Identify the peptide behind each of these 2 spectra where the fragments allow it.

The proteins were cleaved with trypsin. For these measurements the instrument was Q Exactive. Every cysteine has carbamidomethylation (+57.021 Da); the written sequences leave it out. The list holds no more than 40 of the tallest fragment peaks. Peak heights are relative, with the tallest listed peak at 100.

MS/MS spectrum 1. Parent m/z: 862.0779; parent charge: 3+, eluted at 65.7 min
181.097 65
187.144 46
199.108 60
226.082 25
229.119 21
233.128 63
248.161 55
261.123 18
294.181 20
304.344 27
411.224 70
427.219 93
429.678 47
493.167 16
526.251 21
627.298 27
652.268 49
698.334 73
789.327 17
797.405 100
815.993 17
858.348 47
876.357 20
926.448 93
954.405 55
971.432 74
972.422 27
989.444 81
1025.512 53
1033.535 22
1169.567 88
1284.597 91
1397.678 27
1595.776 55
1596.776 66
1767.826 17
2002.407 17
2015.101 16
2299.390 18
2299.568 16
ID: QDHEAAHSLPTIDGSVEVATDYTK [0.75]
Labelled peaks: {"y2": 248.16, "y3": 411.22, "y4": 526.25, "y5": 627.30, "y6": 698.33, "y7": 797.41, "y8": 926.45, "y9": 1025.51, "y11": 1169.57, "y12": 1284.60, "y13": 1397.68, "y15": 1595.78, "b6": 652.27, "b7": 789.33, "b8": 876.36, "b9": 989.44, "b2-H2O": 226.08, "b4-NH3": 493.17, "b8-H2O": 858.35, "b8-H2O 2+": 429.68, "b9-H2O": 971.43, "b9-NH3": 972.42, "internal-PT-H2O": 181.10, "internal-PT": 199.11, "internal-ID": 229.12, "internal-PTID": 427.22, "y15 isotope": 1596.78}

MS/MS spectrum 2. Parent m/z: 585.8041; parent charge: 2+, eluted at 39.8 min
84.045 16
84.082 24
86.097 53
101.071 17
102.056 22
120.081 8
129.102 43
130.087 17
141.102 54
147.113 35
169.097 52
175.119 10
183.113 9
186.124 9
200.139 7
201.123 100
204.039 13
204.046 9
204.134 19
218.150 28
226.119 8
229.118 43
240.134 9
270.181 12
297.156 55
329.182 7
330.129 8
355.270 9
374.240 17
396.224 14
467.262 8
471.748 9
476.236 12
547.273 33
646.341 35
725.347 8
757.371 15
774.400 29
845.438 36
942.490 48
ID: VEPAQVAEEAK [0.75]
Labelled peaks: {"y1": 147.11, "y2": 218.15, "y4": 476.24, "y5": 547.27, "y6": 646.34, "y7": 774.40, "y8": 845.44, "y9": 942.49, "y9 2+": 471.75, "b2": 229.12, "y1-H2O": 129.10, "y1-NH3": 130.09, "y2-H2O": 200.14, "y3-H2O": 329.18, "y7-NH3": 757.37, "a2": 201.12, "internal-PA-CO": 141.10, "internal-PA": 169.10, "internal-PAQ": 297.16, "internal-AEE": 330.13, "internal-PAQV": 396.22, "internal-PAQVA": 467.26, "immonium E-H2O": 84.05, "immonium K-NH3": 84.08, "immonium Q": 101.07, "immonium E": 102.06}